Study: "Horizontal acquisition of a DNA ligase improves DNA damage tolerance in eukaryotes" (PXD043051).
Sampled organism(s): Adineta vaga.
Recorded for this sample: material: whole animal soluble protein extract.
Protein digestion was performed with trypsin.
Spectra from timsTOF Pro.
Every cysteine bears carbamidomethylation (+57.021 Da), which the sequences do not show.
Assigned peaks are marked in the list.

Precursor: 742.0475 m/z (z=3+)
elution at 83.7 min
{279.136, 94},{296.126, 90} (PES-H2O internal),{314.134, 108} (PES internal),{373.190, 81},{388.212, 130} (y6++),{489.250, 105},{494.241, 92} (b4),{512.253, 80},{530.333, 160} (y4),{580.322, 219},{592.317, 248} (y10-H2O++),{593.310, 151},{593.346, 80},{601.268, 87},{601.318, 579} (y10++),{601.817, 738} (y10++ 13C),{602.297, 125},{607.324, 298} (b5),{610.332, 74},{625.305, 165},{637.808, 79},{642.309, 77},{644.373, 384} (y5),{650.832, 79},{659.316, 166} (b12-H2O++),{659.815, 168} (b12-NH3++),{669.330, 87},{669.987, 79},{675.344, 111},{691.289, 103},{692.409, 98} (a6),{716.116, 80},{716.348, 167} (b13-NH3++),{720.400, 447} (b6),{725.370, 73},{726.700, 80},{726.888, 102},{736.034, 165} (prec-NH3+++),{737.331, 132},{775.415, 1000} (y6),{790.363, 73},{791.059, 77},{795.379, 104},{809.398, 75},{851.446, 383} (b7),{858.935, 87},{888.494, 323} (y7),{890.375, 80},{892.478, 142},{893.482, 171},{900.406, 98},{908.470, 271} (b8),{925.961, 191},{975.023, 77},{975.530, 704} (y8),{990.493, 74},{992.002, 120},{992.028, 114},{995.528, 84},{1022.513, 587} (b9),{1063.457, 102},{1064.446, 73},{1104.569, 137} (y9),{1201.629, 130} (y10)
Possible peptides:
1) VQHELLMGNPESIMNELIR at M+1 (0.90)
Modifications: none
Formula: C95H159N27O30S2
Calculated monoisotopic mass: 2222.1188 Da
Intensity explained: 65%
Precursor neutral mass: 2223.121 Da (M+1 peak)